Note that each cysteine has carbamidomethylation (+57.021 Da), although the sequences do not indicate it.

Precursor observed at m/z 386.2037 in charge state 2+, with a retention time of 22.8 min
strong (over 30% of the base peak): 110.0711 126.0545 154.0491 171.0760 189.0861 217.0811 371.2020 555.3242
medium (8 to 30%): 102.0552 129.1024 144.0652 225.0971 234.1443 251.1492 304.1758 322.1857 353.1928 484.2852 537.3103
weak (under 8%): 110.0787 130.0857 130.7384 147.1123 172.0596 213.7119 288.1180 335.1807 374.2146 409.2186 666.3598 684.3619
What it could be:
#1 SEALHSK - confident
Molecular formula: C32H54N10O12 | Theoretical neutral mass: 770.3923 Da | Intensity explained: 76% | Cleavages seen: 6 of 6 | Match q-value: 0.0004
Peak identities:
* 102.0552 = immonium E
* 110.0711 = immonium H
* 129.1024 = y1-H2O
* 130.0857 = y1-NH3
* 147.1123 = y1
* 189.0861 = a2
* 217.0811 = b2
* 225.0971 = int. HS
* 234.1443 = y2
* 251.1492 = int. LH
* 288.1180 = b3
* 322.1857 = int. ALH
* 353.1928 = y3-H2O
* 371.2020 = y3
* 409.2186 = int. ALHS
* 484.2852 = y4
* 537.3103 = y5-H2O
* 555.3242 = y5
* 666.3598 = y6-H2O
* 684.3619 = y6

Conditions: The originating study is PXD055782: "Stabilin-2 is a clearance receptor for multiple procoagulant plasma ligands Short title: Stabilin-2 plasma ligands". Sample species: Homo sapiens. Sample details: material: cultured cells incubated with human plasma; treatment: human plasma and biotin (TurboID proximity labeling); extract: streptavidin pull-down of biotinylated proteins. Digestion protease: trypsin. Spectra from Q Exactive, fragmentation method HCD.